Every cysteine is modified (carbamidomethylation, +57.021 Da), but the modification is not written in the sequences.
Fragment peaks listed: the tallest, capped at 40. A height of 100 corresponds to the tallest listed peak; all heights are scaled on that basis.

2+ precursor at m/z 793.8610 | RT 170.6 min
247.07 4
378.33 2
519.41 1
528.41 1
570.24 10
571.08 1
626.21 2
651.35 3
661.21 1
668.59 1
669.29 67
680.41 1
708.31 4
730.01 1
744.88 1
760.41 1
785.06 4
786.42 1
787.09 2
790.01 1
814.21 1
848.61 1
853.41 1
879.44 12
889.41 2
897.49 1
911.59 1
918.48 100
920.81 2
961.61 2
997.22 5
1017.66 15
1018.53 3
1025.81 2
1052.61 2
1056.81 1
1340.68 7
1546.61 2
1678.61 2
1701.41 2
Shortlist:
#1 GYSDFVPLGSSVMPM, 90%
Modified residues: none
Precursor mass error: -5.2 ppm
Bonds covered: 4 of 14
From protein: Adenylylsulfate reductase, subunit beta (aprB, A0A975BTT8)
Species: Desulfonema magnum
Precursor neutral mass: 1585.707 Da
Peptide ends: one end was not made by the enzyme
Peak assignments: {"y9": 918.48, "b6": 669.29, "y10": 1017.66, "b8": 879.44, "b5": 570.24, "b13": 1340.68, "y2": 247.07, "y7": 708.31, "precursor-H2O^2+": 785.06, "y10 isotope": 1018.53, "b5 isotope": 571.08}

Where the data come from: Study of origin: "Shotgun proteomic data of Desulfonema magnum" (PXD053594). Taxon: Desulfonema magnum str. Montpellier. The study asks how the sulfate-reducing Desulfobacteraceae family achieves its broad substrate range, using proteogenomics of six representative species grown on many substrates. This dataset holds shotgun proteomes of Desulfonema magnum cells grown with different single organic substrates (aliphatic acids and aromatic compounds), one run per substrate here. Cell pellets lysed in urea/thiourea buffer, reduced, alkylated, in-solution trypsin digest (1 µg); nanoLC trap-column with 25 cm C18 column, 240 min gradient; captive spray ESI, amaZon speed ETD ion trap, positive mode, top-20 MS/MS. The sample: material: cells; medium: succinate; extract: whole-cell lysate, in-solution tryptic digest (shotgun). Digestion enzyme: trypsin. Spectrometer: Bruker Daltonics amaZon series. Fragments were measured at unit resolution, so match them within 0.5 m/z.